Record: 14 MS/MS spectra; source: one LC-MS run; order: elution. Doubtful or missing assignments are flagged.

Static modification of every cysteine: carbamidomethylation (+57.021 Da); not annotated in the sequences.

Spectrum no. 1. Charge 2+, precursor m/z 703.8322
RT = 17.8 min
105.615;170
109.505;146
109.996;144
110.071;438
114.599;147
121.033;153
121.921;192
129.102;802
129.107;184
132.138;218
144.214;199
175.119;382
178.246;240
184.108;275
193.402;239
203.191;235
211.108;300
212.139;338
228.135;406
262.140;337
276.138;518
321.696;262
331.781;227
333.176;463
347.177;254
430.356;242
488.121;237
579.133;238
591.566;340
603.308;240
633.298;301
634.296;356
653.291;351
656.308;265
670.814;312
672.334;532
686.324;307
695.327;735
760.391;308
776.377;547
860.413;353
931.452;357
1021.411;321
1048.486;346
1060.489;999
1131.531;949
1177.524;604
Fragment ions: none
Proposed sequence: unassigned
Observed mass: 1405.650 Da

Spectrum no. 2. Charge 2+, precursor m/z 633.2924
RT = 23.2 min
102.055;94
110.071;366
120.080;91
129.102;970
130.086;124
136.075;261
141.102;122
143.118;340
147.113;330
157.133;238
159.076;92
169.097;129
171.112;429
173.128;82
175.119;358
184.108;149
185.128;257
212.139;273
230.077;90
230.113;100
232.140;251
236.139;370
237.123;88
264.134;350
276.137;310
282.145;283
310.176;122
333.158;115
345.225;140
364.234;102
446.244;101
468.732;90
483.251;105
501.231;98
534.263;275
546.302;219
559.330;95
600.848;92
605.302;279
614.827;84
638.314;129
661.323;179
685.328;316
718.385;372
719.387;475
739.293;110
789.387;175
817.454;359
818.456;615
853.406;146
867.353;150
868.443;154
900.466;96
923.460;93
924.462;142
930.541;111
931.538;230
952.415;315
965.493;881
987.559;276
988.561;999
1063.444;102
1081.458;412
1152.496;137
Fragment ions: y(1) +R at 175.119, y(2) +G at 232.140, y(3) +I at 345.225, y(5) +NS at 546.302, y(6) +D at 661.323, y(7) +Q at 789.387, y(8) +M[Dioxidation] at 952.415, y(9) +E at 1081.458, y(10) +A at 1152.496, b(2) +LA at 185.128, y(9)-H2O at 1063.444, a(2) at 157.133, imm E at 102.055
Proposed sequence: LAEM[Dioxidation]QDNSIGR [0.90]
Modified residues: dioxidation on M4 | Matched intensity: 19% | Protein match: Alkyl hydroperoxide reductase C (ahpC, A0A0H5B3W0) | Observed mass: 1264.570 Da | Stretches of unproven order: N7-S8

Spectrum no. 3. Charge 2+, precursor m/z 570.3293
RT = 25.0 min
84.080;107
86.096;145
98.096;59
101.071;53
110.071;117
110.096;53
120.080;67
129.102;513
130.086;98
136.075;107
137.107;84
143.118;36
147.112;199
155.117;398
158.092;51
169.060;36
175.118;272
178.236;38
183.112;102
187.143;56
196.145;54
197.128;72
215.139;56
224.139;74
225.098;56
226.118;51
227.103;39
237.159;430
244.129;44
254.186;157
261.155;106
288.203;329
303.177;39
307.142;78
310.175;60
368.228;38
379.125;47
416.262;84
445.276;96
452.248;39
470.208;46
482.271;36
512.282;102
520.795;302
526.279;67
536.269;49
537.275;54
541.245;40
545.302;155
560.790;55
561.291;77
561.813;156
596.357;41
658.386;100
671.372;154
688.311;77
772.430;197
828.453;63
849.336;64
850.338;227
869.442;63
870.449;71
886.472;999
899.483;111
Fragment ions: y(1) +R at 175.118, y(2) +Q at 303.177, y(3) +L at 416.262, y(4) +E at 545.302, y(5) +I at 658.386, y(6) +N at 772.430, y(7) +N at 886.472, b(2) +[Delta:H(2)C(2)]-VK at 254.186, b(3) +N at 368.228, b(4) +N at 482.271, y(1)-NH3 at 158.092, y(7)-NH3 at 869.442, b(2)-NH3 at 237.159, a(1) at 98.096, precursor-NH3(2+) at 561.813, imm K-NH3 at 84.080, imm L/I at 86.096, imm Q at 101.071
Proposed sequence: [Delta:H(2)C(2)]-VKNNIELQR [0.35]
Observed mass: 1138.644 Da

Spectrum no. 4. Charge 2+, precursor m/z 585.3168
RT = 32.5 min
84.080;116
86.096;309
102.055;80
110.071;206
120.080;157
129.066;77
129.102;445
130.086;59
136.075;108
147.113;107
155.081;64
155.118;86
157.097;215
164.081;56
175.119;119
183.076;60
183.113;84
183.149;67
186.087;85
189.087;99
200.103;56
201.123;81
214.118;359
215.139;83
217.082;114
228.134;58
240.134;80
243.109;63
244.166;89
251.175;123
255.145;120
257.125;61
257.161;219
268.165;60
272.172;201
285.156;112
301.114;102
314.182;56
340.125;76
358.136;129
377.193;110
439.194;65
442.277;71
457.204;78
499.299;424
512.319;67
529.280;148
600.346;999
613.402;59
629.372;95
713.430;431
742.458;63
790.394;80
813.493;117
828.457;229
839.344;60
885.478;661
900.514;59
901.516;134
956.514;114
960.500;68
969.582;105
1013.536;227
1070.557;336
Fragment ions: y(1) +R at 175.119, y(2) +P at 272.172, y(4) +GL at 442.277, y(5) +G at 499.299, y(6) +T at 600.346, y(7) +I at 713.430, y(8) +D at 828.457, y(9) +G at 885.478, y(10) +A at 956.514, y(11) +G at 1013.536, y(12) +G at 1070.557, b(2) +VG at 157.097, b(3) +G at 214.118, b(4) +A at 285.156, b(6) +GD at 457.204, y(2)-NH3 at 255.145, b(6)-H2O at 439.194, a(2) at 129.102, a(4) at 257.161, internal GA at 129.066, internal GGA at 186.087, internal IT at 215.139, internal GGL at 228.134, internal GGAG at 243.109, internal GLP at 268.165, internal GAGD at 301.114, imm L/I at 86.096
Proposed sequence: VGGAGDITGGLPR [0.99]
Modified residues: none | Matched intensity: 65% | Protein match: DNA-directed RNA polymerase subunit beta' (rpoC, A0A2G9IHY2) | Observed mass: 1168.619 Da | Termini: one end was not made by the enzyme | Stretches of unproven order: G10-L11

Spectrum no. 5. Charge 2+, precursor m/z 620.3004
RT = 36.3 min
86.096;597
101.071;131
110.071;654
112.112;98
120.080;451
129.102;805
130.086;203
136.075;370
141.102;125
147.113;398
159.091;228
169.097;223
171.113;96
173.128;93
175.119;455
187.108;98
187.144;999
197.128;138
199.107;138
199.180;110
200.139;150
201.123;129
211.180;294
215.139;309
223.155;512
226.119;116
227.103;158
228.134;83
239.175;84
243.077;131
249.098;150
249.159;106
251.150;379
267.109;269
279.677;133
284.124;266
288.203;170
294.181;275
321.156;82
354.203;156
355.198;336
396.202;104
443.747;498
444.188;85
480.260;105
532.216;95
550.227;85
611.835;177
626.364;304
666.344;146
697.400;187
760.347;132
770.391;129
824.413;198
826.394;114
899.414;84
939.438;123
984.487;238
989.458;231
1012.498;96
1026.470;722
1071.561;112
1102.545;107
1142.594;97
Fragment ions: y(1) +K at 147.113, y(2) +F at 294.181, y(3) +W at 480.260, y(7) at 826.394, y(8) +Y at 989.458, y(9) +L at 1102.545, b(2) +HL at 251.150, b(7) at 760.347, y(1)-H2O at 129.102, y(1)-NH3 at 130.086, b(3)-H2O at 396.202, a(2) at 223.155, imm L/I at 86.096, imm H at 110.071, imm F at 120.080, imm Y at 136.075, imm W at 159.091
Proposed sequence: HLYTGGMWFK [0.99]
Modified residues: none | Matched intensity: 38% | Observed mass: 1238.586 Da | Termini: one end was not made by the enzyme | Stretches of unproven order: T4-M7

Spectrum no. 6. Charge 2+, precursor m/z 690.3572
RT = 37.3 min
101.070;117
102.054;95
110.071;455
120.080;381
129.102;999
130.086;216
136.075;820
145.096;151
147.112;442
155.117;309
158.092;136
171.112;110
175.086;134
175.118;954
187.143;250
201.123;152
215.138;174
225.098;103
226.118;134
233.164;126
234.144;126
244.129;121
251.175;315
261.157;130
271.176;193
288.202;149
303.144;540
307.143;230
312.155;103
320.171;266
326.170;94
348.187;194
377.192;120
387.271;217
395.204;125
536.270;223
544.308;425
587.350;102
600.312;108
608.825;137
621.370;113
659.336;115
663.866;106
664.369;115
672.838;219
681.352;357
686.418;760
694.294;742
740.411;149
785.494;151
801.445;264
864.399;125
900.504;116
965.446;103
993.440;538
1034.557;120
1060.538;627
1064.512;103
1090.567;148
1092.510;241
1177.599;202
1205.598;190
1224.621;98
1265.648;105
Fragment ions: y(1) +R at 175.118, y(2) +L at 288.202, y(3) +V at 387.271, y(5) +AE at 587.350, y(6) +V at 686.418, y(7) +D at 801.445, y(9) +GW[Oxidation] at 1060.538, y(10)(2+) +R at 608.825, b(2) +YR at 320.171, b(3) +G at 377.192, b(5) +W[Oxidation]D at 694.294, b(7) +VA at 864.399, b(8) +E at 993.440, b(9) +V at 1092.510, b(10) +L at 1205.598, y(1)-NH3 at 158.092, y(2)-NH3 at 271.176, y(10)-NH3(2+) at 600.312, b(2)-NH3 at 303.144, a(8) at 965.446, a(9) at 1064.512, a(10) at 1177.599, precursor-H2O(2+) at 681.352, internal VA at 171.112, imm E at 102.054, imm Y at 136.075
Proposed sequence: YRGW[Oxidation]DVAEVLR [0.90]
Modified residues: oxidation on W4 | Matched intensity: 51% | Observed mass: 1378.700 Da | Stretches of unproven order: none

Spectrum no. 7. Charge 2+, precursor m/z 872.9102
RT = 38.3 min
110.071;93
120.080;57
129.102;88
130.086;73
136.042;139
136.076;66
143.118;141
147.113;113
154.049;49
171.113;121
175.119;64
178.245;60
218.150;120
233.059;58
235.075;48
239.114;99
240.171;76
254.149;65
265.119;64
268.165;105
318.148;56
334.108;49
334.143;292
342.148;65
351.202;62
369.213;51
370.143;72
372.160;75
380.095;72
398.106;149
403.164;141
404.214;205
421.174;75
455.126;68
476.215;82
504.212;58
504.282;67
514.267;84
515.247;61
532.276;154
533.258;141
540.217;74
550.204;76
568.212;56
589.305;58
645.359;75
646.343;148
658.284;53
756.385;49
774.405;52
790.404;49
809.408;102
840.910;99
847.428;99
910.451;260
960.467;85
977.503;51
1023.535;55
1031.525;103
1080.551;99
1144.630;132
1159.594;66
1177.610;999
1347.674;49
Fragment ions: y(1) +K at 147.113, y(2) +A at 218.150, y(4) +GE at 404.214, y(5) +E at 533.258, y(6) +I at 646.343, y(7) +Y at 809.408, y(8) +T at 910.451, y(9) +I at 1023.535, y(10) +G at 1080.551, y(11) +P at 1177.610, y(11)(2+) at 589.305, b(2) +GL at 171.113, b(3) +M[Dioxidation] at 334.143, b(4) +S at 421.174, b(5) +M[Oxidation] at 568.212, y(1)-H2O at 129.102, y(1)-NH3 at 130.086, y(5)-H2O at 515.247, y(11)-H2O at 1159.594, y(13)-CH4SO at 1347.674, b(4)-H2O at 403.164, b(5)-CH4SO at 504.212, b(5)-H2O at 550.204, b(7)-CH4SO at 658.284, a(2) at 143.118, a(5) at 540.217, precursor-CH4SO(2+) at 840.910, internal SM[Oxidation] at 235.075, internal TY at 265.119, internal PGI at 268.165, internal PGIT at 369.213, internal M[Dioxidation]SM[Oxidation]-H2O at 380.095, internal M[Dioxidation]SM[Oxidation] at 398.106, internal PGITY at 532.276, internal PGITYI at 645.359, imm Y at 136.076
Proposed sequence: GLM[Dioxidation]SM[Oxidation]PGITYIEGEAK [0.90]
Modified residues: dioxidation on M3 and oxidation on M5 | Matched intensity: 69% | Observed mass: 1743.806 Da | Stretches of unproven order: G1-L2, G13-E14

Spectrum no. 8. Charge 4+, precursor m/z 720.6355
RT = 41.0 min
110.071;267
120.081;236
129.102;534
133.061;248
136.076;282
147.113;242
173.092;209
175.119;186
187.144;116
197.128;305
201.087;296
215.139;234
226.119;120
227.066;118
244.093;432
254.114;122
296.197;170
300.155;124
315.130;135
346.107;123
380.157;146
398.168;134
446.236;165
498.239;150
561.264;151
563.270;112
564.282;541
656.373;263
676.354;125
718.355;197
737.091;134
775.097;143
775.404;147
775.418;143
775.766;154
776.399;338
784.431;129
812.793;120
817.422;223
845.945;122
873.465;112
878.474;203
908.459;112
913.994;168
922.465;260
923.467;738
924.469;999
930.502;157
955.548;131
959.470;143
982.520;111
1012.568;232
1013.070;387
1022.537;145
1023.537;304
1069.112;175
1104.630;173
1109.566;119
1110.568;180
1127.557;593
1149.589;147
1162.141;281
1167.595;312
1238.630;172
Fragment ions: y(1) +K at 147.113, y(16)(2+) at 955.548, y(17)(2+) +N at 1012.568, y(18)(2+) +L at 1069.112, y(19)(2+) +A at 1104.630, y(20)(2+) +D at 1162.141, y(20)(3+) at 775.097, y(21)(3+) +I at 812.793, b(2) +DQ at 244.093, b(3) +A at 315.130, y(1)-H2O at 129.102, b(2)-NH3 at 227.066, y(17)(2+) 13C at 1013.070
Proposed sequence: DQAEIDALNAQINELRN[Deamidated]RKPEVITK [0.35] / DQAEIDALNAQIN[Deamidated]ELRNRKPEVITK [0.30] / DQAEIDALNAQ[Deamidated]INELRNRKPEVITK [0.20]
Observed mass: 2878.513 Da

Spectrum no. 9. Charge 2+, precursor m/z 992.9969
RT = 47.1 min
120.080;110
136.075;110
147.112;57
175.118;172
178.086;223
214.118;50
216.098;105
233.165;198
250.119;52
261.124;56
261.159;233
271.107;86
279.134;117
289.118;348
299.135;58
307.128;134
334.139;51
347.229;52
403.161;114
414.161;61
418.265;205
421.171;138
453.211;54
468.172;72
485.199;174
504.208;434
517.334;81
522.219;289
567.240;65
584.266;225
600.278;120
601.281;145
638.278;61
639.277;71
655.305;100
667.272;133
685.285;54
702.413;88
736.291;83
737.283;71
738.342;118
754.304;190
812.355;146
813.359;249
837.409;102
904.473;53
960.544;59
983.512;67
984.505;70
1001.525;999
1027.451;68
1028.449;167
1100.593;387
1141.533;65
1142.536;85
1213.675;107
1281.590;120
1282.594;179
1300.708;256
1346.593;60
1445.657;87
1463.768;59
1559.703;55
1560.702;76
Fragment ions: y(1) +K at 147.112, y(3) +TV at 347.229, y(4) +A at 418.265, y(5) +V at 517.334, y(7) +NA at 702.413, y(9) +SD at 904.473, y(10) +P at 1001.525, y(11) +V at 1100.593, y(12) +I at 1213.675, y(13) +S at 1300.708, y(14) +Y at 1463.768, b(2) +[Acetyl]-YT at 307.128, b(3) +N at 421.171, b(4) +T at 522.219, b(5) +Y at 685.285, y(10)-H2O at 983.512, y(10)-NH3 at 984.505, b(2)-H2O at 289.118, b(3)-H2O at 403.161, b(4)-H2O at 504.208, b(5)-H2O at 667.272, b(6)-H2O at 754.304, a(1) at 178.086, a(2) at 279.134, internal TN at 216.098, internal PSDN at 414.161, internal PSDNA at 485.199, internal PSDNAV at 584.266, imm Y at 136.075
Proposed sequence: [Acetyl]-YTNTYSIVPSDNAVATVK [0.90]
Modified residues: acetylation on the N-terminus | Matched intensity: 60% | Protein match: SusC/RagA family protein (CUB97_06180, A0A2M8M9J5) | Observed mass: 1983.979 Da | Stretches of unproven order: Y1-T2, S10-D11, N12-A13, T16-V17

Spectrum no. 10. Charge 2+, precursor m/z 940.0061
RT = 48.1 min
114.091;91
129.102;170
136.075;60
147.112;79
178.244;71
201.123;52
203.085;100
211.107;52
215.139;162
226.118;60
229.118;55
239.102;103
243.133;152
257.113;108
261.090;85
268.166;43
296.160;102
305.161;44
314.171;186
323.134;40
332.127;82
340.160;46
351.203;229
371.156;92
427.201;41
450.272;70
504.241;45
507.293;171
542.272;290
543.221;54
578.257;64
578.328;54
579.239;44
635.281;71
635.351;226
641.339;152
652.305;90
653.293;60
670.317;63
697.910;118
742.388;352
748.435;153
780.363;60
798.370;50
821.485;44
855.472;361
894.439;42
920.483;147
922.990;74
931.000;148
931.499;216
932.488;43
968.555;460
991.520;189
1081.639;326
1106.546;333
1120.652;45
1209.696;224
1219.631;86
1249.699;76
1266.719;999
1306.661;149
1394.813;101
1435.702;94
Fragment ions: y(4) at 542.272, y(5) +V at 641.339, y(6) +T at 742.388, y(7) +L at 855.472, y(8) +L at 968.555, y(9) +I at 1081.639, y(10) +Q at 1209.696, y(11) +G at 1266.719, y(12) +K at 1394.813, y(12)(2+) at 697.910, b(2) +[Acetyl]-VD at 257.113, b(3) +N at 371.156, b(6) +NKG at 670.317, b(7) +Q at 798.370, y(2)-NH3 at 305.161, y(11)-NH3 at 1249.699, b(2)-H2O at 239.102, b(6)-H2O at 652.305, b(6)-NH3 at 653.293, b(7)-H2O at 780.363, b(8)-NH3 at 894.439, a(1) at 114.091, a(2) at 229.118, precursor-H2O(2+) at 931.000, precursor-NH3(2+) at 931.499, internal TV at 201.123, internal LT at 215.139, imm Y at 136.075
Proposed sequence: [Acetyl]-VDNNKGQILLTVGYRF [0.90]
Modified residues: acetylation on the N-terminus | Matched intensity: 57% | Observed mass: 1877.998 Da | Stretches of unproven order: V1-D2, G13-F16

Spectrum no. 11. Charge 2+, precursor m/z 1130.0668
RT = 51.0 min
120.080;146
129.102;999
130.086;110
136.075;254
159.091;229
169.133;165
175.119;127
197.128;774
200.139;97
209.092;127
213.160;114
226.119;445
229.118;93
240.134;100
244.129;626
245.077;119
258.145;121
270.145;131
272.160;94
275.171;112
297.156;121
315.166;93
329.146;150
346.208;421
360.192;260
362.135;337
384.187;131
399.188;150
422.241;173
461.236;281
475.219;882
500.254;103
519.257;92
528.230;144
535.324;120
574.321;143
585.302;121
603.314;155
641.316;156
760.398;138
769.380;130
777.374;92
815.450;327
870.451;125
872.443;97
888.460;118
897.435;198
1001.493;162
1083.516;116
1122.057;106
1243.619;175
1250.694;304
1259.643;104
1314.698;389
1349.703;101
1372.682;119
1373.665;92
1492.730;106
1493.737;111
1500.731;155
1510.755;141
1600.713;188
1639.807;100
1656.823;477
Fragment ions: y(3) +KAQ at 346.208, y(4) +D at 461.236, y(5) +I at 574.321, y(6) +W at 760.398, y(7) +Q at 888.460, y(11) at 1373.665, y(14) +PSV at 1656.823, b(2) +[Delta:H(2)C(2)]-LG at 197.128, b(3) +Y at 360.192, b(4) +D at 475.219, b(5) +K at 603.314, b(9) at 1001.493, b(11) +EI at 1243.619, y(7)-H2O at 870.451, y(14)-NH3 at 1639.807, b(5)-H2O at 585.302, a(2) at 169.133, internal DKA at 315.166, internal PSVD at 399.188, internal PSVDE at 528.230, internal PSVDEI at 641.316, imm Y at 136.075, imm W at 159.091
Proposed sequence: [Delta:H(2)C(2)]-LGYDKPSVDEIQQWIDKAQ [0.80] / [Delta:H(2)C(2)]-LGYDKPSVDEIQQWIDAKQ [0.10]
Observed mass: 2258.119 Da

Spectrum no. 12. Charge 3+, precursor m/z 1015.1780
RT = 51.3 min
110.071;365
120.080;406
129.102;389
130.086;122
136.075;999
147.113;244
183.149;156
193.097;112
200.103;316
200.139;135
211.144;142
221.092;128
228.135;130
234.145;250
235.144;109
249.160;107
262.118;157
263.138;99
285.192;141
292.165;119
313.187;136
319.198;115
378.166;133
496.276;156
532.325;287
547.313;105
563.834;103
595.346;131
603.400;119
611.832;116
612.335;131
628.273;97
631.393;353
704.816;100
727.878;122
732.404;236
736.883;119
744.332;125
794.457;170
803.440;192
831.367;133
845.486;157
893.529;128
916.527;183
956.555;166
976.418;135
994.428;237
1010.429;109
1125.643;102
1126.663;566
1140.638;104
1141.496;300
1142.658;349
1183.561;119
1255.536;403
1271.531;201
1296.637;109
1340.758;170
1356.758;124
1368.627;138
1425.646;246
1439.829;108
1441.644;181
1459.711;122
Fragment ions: none
Proposed sequence: no peptide assigned
Observed mass: 3042.512 Da

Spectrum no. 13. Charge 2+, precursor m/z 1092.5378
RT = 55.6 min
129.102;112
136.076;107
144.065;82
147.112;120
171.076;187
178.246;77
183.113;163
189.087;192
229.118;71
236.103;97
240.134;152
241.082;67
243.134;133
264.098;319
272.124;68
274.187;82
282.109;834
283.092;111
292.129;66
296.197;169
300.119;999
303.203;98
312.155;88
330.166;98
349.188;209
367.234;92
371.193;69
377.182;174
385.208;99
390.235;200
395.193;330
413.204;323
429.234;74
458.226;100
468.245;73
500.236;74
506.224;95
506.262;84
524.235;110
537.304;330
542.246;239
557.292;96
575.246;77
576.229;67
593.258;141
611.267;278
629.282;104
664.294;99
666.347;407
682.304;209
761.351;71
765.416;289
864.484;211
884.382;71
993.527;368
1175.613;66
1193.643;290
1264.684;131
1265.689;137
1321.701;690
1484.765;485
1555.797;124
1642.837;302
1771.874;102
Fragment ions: y(1) +K at 147.112, y(3) +GV at 303.203, y(4) +S at 390.235, y(5) +F at 537.304, y(6) +E at 666.347, y(7) +V at 765.416, y(8) +V at 864.484, y(9) +E at 993.527, y(11) +TV at 1193.643, y(12) +A at 1264.684, y(13) +G at 1321.701, y(14) +Y at 1484.765, y(15) +A at 1555.797, y(16) +S at 1642.837, y(17) +E at 1771.874, b(2) +[Acetyl]-EQ at 300.119, b(3) +L at 413.204, b(4) +E at 542.246, b(5) +S at 629.282, y(1)-H2O at 129.102, b(2)-H2O at 282.109, b(2)-NH3 at 283.092, b(3)-H2O at 395.193, b(4)-H2O at 524.235, b(5)-H2O at 611.267, b(6)-H2O at 682.304, a(1) at 144.065, a(2) at 272.124, a(3) at 385.208, internal VE at 229.118, internal LE at 243.134, internal AYG at 292.129, internal LES-H2O at 312.155, internal LES at 330.166, internal QLE at 371.193, internal TVEV at 429.234, internal QLES at 458.226, imm Y at 136.076, y(12) 13C at 1265.689
Proposed sequence: [Acetyl]-EQLESAYGATVEVVEFSGVK [0.45]
Observed mass: 2183.061 Da

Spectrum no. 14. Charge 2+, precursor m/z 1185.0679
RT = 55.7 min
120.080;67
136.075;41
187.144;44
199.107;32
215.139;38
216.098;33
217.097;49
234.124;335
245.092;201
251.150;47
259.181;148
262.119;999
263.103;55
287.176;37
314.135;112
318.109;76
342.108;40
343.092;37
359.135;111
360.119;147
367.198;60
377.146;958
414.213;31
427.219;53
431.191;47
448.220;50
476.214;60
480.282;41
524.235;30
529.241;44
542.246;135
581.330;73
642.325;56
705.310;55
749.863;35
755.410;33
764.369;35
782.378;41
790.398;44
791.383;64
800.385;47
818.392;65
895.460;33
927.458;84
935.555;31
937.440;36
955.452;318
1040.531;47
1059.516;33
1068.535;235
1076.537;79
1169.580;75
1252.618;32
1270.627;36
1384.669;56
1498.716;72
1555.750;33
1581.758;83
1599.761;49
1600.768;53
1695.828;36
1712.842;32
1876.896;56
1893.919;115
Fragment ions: y(9) at 1076.537, y(14) at 1695.828, y(16) +PT at 1893.919, b(2) +NF at 262.119, b(3) +D at 377.146, b(4) +V at 476.214, y(9)-NH3 at 1059.516, y(16)-NH3 at 1876.896, b(2)-NH3 at 245.092, b(3)-H2O at 359.135, b(3)-NH3 at 360.119, a(2) at 234.124, a(4) at 448.220, internal IT-CO at 187.144, internal PT at 199.107, internal IT at 215.139, internal TN at 216.098, internal LH at 251.150, internal FD at 263.103, internal PTD at 314.135, internal YLH at 414.213, internal PTDL at 427.219, internal TTNN at 431.191, internal DYLH at 529.241, internal PTDLD at 542.246, internal PTDLDY at 705.310, imm F at 120.080, imm Y at 136.075
Proposed sequence: NFDVPTDLDYLHITTNNTIY [0.90]
Modified residues: none | Matched intensity: 63% | Protein match: Phosphoserine aminotransferase (serC, A0A2D3L5L3) | Observed mass: 2368.121 Da | Termini: one end was not made by the enzyme | Stretches of unproven order: N1-F2, P5-T6, D7-L11, H12-Y20

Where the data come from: The analysed material came from Prevotella intermedia ATCC 25611 = DSM 20706. Conditions of this sample: strain: ATCC 25611; medium: brain-heart infusion and tryptic soy broth with hemin, vitamin K and cysteine; time: 24 h growth. Digestion: trypsin. The instrument in this experiment was Orbitrap Fusion Lumos.